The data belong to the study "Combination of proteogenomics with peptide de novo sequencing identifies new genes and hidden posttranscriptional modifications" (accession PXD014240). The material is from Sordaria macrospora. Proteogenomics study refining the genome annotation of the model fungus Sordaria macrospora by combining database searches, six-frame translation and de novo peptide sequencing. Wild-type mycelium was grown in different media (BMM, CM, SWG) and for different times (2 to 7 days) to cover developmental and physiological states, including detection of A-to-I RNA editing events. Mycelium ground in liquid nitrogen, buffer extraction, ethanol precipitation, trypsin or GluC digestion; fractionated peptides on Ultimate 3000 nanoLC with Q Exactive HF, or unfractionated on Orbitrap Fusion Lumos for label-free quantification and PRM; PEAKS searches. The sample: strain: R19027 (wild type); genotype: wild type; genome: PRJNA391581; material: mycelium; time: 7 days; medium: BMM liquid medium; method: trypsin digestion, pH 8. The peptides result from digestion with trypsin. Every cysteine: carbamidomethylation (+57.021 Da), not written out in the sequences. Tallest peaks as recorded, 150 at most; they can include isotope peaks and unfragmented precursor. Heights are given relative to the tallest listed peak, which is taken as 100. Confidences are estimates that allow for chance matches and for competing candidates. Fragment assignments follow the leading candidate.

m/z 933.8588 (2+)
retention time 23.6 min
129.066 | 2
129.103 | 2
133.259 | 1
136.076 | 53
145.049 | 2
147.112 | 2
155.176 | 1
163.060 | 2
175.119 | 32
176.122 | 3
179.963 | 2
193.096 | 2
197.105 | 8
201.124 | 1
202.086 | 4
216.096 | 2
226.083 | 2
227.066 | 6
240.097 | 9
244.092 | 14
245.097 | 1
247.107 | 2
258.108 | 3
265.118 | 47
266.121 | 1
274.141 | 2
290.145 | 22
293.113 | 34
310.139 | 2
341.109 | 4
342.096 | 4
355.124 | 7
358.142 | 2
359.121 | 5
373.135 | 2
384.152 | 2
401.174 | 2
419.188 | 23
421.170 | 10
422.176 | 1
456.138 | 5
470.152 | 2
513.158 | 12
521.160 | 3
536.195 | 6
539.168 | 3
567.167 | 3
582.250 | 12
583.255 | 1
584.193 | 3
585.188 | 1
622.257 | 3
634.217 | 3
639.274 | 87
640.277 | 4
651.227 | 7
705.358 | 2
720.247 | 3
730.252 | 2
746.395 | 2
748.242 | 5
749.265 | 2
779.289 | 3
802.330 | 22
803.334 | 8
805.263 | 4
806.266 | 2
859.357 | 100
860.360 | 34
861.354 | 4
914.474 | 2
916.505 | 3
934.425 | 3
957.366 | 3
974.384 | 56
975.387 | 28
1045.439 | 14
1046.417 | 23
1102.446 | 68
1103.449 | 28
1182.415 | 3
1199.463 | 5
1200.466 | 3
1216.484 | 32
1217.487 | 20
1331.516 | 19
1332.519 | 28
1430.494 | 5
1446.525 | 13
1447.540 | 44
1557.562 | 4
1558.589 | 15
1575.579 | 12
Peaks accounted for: 175.119 y1, 290.145 y2, 419.188 y3, 582.250 y4, 639.274 y5, 802.330 y6, 859.357 y7, 974.384 y8, 1045.439 y9, 1102.446 y10, 1216.484 y11, 1331.516 y12, 1446.525 y13, 293.113 b2, 421.170 b3, 536.195 b4, 651.227 b5, 401.174 y3-H2O, 622.257 y5-NH3, 957.366 y8-NH3, 1199.463 y11-NH3, 1557.562 y14-NH3, 779.289 y14-NH3^2, 748.242 b6-NH3, 805.263 b7-NH3, 1430.494 b13-H2O, 265.118 a2, 129.066 int. GA, 216.096 int. QD-CO, 240.097 int. EQ-H2O, 244.092 int. QD, 258.108 int. EQ, 355.124 int. EQD-H2O, 359.121 int. QDD, 373.135 int. EQD, 384.152 int. YGY, 136.076 imm. Y, 176.122 y1+i, 245.097 int. QD+i, 266.121 a2+i, 422.176 b3+i, 583.255 y4+i, 640.277 y5+i, 803.334 y6+i, 806.266 b7-NH3+i, 860.360 y7+i, 975.387 y8+i, 1103.449 y10+i, 1200.466 y11-NH3+i, 1217.487 y11+i, 1332.519 y12+i
Best candidate: YEQDDNGADGYGYEDR (0.99)
Precursor error: +2.9 ppm
Intensity explained: 81%
Bond coverage: 14 of 15
Protein's organism: Sordaria macrospora
Order not shown by the fragments: Y1-E2